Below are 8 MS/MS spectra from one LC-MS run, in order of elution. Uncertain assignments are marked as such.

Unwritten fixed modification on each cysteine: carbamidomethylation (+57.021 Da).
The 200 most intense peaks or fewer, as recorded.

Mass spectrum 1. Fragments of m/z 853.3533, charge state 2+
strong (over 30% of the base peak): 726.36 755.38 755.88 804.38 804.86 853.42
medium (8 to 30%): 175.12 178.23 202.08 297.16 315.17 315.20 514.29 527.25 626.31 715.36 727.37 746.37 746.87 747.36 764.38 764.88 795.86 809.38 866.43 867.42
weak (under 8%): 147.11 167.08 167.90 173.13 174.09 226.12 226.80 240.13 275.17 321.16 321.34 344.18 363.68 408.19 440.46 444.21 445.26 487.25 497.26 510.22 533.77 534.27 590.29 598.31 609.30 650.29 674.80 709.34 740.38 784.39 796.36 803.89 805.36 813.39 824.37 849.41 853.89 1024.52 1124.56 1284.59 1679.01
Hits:
1. NSLETVGT(ph)PDS(ph)GRGR, probability 70%
2. NSLET(ph)VGTPDS(ph)GRGR, probability 30%
The site of the modification is ambiguous.
Protein match: Synaptotagmin-7 (Syt7, Q9R0N7)
Protein's organism: Mus musculus
Fragment annotation, assuming the first:
726.36 → y7-H3PO4
315.17 → b3
202.08 → b2
175.12 → y1
297.16 → b3-H2O
514.29 → y5-H3PO4
626.31 → b6-H2O
727.37 → y7-H3PO4 isotope
527.25 → b5-H2O
444.21 → b4
344.18 → internal LET
784.39 → b8-H3PO4
445.26 → y4
363.68 → y7-H3PO4++
174.09 → a2

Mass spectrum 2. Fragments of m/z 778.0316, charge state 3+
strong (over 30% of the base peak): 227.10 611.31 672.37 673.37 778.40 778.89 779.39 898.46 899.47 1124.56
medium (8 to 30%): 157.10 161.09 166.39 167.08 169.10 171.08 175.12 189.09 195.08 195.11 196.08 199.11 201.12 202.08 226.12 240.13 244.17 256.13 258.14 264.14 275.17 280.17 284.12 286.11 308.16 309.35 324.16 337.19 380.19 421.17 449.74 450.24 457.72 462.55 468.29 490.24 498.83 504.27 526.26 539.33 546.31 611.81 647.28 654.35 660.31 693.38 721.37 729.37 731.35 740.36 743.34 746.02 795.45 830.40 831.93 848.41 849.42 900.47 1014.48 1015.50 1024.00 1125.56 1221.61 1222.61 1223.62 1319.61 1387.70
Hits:
1. TSNSVEKTPS(ph)PPEPEPAGTAQK, probability 75%
2. TSNSVEKT(ph)PSPPEPEPAGTAQK, probability 15%
The site of the modification is ambiguous.
Protein match: Breast carcinoma-amplified sequence 1 homolog (Bcas1, Q80YN3)
Protein's organism: Mus musculus
Fragment annotation, assuming the first:
898.46 → y9
672.37 → y7
899.47 → y9 isotope
611.31 → y12++
673.37 → y7 isotope
1124.56 → y11
611.81 → y12++ isotope
189.09 → b2
1125.56 → y11 isotope
161.09 → a2
1221.61 → y12
258.14 → y2-NH3
1222.61 → y12 isotope
275.17 → y2
900.47 → y9 2nd isotope
1223.62 → y12 2nd isotope
1387.70 → y14-H3PO4
504.27 → y5
226.12 → internal PAG
743.34 → y14++
526.26 → internal PAGTAQ
286.11 → b3-NH3
449.74 → y9++
654.35 → y7-H2O
324.16 → internal PPE
171.08 → b2-H2O

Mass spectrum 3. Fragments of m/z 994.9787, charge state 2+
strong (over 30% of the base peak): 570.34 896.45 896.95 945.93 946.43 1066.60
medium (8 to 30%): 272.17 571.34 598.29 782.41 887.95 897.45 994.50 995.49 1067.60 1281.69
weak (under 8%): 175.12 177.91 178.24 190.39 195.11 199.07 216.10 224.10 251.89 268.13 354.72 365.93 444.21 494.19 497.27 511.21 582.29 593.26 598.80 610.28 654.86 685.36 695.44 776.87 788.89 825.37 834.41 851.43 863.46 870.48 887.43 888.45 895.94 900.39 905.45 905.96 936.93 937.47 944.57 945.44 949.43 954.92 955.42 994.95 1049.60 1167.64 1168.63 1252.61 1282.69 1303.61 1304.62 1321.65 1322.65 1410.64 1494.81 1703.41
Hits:
1. S(ph)PTENVNTPVGKDPGLAGR, probability 98%
Modified residues: phosphorylation on S1
Bond coverage: 8 of 18
Protein match: MAP kinase-activating death domain protein (Madd, Q80U28)
Protein's organism: Mus musculus
Fragment annotation:
570.34 → y6
1066.60 → y11
571.34 → y6 isotope
1281.69 → y13
1067.60 → y11 isotope
1321.65 → b13-H3PO4
610.28 → b6-H3PO4
175.12 → y1
685.36 → y7
1167.64 → y12
870.48 → y9
216.10 → internal NT
511.21 → b5-H3PO4
1282.69 → y13 isotope
1494.81 → y15
1322.65 → b13-H3PO4 isotope
268.13 → b3-H3PO4
825.37 → b8-H3PO4
444.21 → internal TENV

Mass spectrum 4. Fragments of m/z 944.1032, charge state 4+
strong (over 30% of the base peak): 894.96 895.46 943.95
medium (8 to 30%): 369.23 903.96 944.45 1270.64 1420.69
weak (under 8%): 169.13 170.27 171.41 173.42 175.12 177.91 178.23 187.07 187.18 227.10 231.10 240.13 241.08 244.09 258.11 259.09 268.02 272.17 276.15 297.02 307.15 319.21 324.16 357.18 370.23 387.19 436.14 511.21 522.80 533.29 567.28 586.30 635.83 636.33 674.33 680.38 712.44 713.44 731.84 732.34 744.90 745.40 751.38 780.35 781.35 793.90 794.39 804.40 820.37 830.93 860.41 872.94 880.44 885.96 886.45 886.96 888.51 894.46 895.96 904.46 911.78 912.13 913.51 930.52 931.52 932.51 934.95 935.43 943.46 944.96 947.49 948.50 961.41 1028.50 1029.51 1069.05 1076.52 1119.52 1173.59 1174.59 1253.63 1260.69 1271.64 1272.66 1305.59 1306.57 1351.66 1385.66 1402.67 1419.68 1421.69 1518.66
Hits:
1. EGS(ph)S(ph)EKDEGEQEEEEGETEAEGEGEEAEAKEEK, probability 45%
2. EGS(ph)SEKDEGEQEEEEGET(ph)EAEGEGEEAEAKEEK, probability 5%
3. EGSS(ph)EKDEGEQEEEEGET(ph)EAEGEGEEAEAKEEK, probability 5%
The site of the modification is ambiguous.
Fragment annotation, assuming the first:
1305.59 → y12
187.07 → b2
1119.52 → y10
961.41 → y18++
804.40 → y7
387.19 → y3-H2O
533.29 → y4
276.15 → y2

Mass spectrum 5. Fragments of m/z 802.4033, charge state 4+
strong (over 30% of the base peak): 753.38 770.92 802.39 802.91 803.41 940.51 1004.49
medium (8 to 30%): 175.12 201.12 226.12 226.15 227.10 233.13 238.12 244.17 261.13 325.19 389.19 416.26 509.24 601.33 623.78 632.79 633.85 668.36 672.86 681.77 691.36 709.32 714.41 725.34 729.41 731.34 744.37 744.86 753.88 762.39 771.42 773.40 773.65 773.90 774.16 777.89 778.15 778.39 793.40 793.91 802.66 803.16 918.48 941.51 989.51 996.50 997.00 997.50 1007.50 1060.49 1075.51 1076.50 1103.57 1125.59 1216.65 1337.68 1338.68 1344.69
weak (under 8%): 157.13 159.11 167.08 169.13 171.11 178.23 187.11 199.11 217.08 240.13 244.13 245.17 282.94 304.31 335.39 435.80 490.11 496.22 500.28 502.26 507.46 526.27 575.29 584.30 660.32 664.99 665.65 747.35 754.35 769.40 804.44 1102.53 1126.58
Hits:
1. QGRPSPTS(ph)PVKPSSPASKPDGQPELPLTDR, probability 60%
2. QGRPS(ph)PTSPVKPSSPASKPDGQPELPLTDR, probability 15%
3. QGRPSPT(ph)SPVKPSSPASKPDGQPELPLTDR, probability 10%
The site of the modification is ambiguous.
Protein match: CRK SH3-binding GNRP (Rapgef1, Q3UHC1)
Protein's organism: Mus musculus
Fragment annotation, assuming the first:
940.51 → y8
941.51 → y8 isotope
175.12 → y1
1337.68 → y12
996.50 → y19++
1338.68 → y12 isotope
1125.59 → y10
793.40 → b8-H3PO4
997.00 → y19++ isotope
601.33 → y5
997.50 → y19++ 2nd isotope
989.51 → b10-H3PO4
714.41 → y6
244.13 → y4-NH3++
584.30 → y5-NH3
526.27 → b5

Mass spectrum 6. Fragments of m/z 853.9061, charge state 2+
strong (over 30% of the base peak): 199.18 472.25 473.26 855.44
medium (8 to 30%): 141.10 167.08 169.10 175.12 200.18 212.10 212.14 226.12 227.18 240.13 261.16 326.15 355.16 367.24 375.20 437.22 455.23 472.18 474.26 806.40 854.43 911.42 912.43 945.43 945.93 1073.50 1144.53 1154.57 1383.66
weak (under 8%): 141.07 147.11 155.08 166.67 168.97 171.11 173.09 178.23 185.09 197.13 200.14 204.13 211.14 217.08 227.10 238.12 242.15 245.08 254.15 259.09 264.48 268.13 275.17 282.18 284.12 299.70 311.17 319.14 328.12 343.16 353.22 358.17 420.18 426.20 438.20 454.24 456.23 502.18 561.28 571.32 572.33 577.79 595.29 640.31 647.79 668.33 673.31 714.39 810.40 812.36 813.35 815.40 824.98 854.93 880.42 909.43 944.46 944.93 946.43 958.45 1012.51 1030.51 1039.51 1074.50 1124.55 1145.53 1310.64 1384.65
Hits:
1. LIAS(ph)VADDEAAVPNNK, probability 90%
Modified residues: phosphorylation on S4
Bond coverage: 6 of 15
Protein match: L-lactate dehydrogenase B chain (Ldhb, P16125)
Protein's organism: Mus musculus
Fragment annotation:
472.25 → y4
473.26 → y4 isotope
199.18 → a2
227.18 → b2
261.16 → y2
455.23 → y4-NH3
474.26 → y4 2nd isotope
200.18 → a2 isotope
367.24 → b4-H3PO4
326.15 → internal PNN
375.20 → y3
311.17 → internal VPN
571.32 → y5
454.24 → y4-H2O
456.23 → y4-NH3 isotope
147.11 → y1
358.17 → y3-NH3
242.15 → internal AAV

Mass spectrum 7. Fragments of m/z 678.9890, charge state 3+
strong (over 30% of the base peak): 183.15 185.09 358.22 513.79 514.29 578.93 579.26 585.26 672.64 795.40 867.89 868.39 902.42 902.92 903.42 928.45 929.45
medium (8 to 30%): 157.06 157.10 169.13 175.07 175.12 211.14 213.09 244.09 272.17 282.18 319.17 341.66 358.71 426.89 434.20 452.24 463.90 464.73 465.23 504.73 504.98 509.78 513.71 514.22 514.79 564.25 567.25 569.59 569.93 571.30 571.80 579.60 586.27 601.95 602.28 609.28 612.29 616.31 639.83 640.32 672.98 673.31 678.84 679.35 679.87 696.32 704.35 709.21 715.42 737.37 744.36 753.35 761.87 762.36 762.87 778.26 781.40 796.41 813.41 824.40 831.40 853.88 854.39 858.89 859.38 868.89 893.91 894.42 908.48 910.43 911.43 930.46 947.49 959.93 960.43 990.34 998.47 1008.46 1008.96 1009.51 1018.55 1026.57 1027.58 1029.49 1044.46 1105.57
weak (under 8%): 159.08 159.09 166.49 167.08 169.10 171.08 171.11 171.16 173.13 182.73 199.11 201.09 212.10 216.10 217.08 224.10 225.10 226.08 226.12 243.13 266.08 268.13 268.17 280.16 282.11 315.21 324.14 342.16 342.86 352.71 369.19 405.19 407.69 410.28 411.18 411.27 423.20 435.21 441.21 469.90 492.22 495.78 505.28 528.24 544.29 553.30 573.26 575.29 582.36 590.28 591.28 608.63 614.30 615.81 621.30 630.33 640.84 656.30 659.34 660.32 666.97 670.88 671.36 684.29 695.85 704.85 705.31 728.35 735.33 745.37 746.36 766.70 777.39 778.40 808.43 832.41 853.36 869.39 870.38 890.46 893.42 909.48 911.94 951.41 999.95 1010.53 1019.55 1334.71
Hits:
1. SPSGGAAGPLLTPSQS(ph)LDGSR, probability 95%
Modified residues: phosphorylation on S16
Bond coverage: 9 of 20
Protein match: BTB/POZ domain-containing protein KCTD12 (Kctd12, Q6WVG3)
Protein's organism: Mus musculus
Fragment annotation:
928.45 → y9-H3PO4
795.40 → b10
929.45 → y9-H3PO4 isotope
185.09 → b2
585.26 → b8
464.73 → y9-H3PO4++
319.17 → y3
513.71 → y9++
796.41 → b10 isotope
831.40 → y8-H3PO4
567.25 → b8-H2O
157.10 → a2
1009.51 → b12
744.36 → y7-H3PO4
616.31 → y6-H3PO4
175.12 → y1
465.23 → y9-H3PO4++ isotope
564.25 → y10++
908.48 → b11
930.46 → y9-H3PO4 2nd isotope
514.22 → y9++ isotope
434.20 → y4
1029.49 → y10-H3PO4
586.27 → b8 isotope
890.46 → b11-H2O
777.39 → b10-H2O
832.41 → y8-H3PO4 isotope
909.48 → b11 isotope
745.37 → y7-H3PO4 isotope
528.24 → b7
226.12 → internal AGP
441.21 → internal PSGGAA
435.21 → y4 isotope
268.17 → internal GPL
167.08 → b2-H2O

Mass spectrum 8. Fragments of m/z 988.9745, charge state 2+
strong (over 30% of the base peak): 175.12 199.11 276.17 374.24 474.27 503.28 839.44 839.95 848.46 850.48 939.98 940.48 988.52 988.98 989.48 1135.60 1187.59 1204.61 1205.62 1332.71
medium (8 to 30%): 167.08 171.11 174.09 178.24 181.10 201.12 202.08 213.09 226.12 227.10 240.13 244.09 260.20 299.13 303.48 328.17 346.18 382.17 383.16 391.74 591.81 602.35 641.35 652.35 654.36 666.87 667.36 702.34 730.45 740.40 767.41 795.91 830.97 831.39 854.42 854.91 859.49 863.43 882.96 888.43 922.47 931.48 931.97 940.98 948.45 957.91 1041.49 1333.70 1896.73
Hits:
1. NSPTFKS(ph)FEEKVENLK, probability 99%
Modified residues: phosphorylation on S7
Bond coverage: 9 of 15
Protein match: Tumor protein D52 (Tpd52, Q62393)
Protein's organism: Mus musculus
Fragment annotation:
1204.61 → y10-H3PO4
939.98 → p-H3PO4++
940.48 → p-H3PO4++ isotope
839.44 → y14-H3PO4++
988.98 → p++
1332.71 → y11-H3PO4
276.17 → internal FK
1205.62 → y10-H3PO4 isotope
503.28 → y4
199.11 → internal PT
989.48 → p++ isotope
839.95 → y14-H3PO4++ isotope
474.27 → internal PTFK
374.24 → y3
1135.60 → y9
888.43 → y14++
382.17 → b4-H2O
602.35 → y5
730.45 → y6
940.98 → p-H3PO4++ 2nd isotope
859.49 → y7
171.11 → internal PT-CO
181.10 → internal PT-H2O
244.09 → internal EN
831.39 → y13-NH3++
383.16 → b4-NH3
174.09 → a2
202.08 → b2
882.96 → y15-H3PO4++
667.36 → y11-H3PO4++ isotope
299.13 → b3
666.87 → y11-H3PO4++
740.40 → y12-H3PO4++
260.20 → y2

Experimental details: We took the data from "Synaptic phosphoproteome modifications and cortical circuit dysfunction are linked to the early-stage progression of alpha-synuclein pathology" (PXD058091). Organism: Mus musculus. Sample details: strain: C57; material: sensorimotor cortex homogenate; treatment: monomeric alpha-synuclein (control); time: 3 months post-injection; extract: phosphopeptide enrichment (PolyMAC). Digest: trypsin. Instrument used: Orbitrap Fusion Lumos. Fragmentation used: HCD.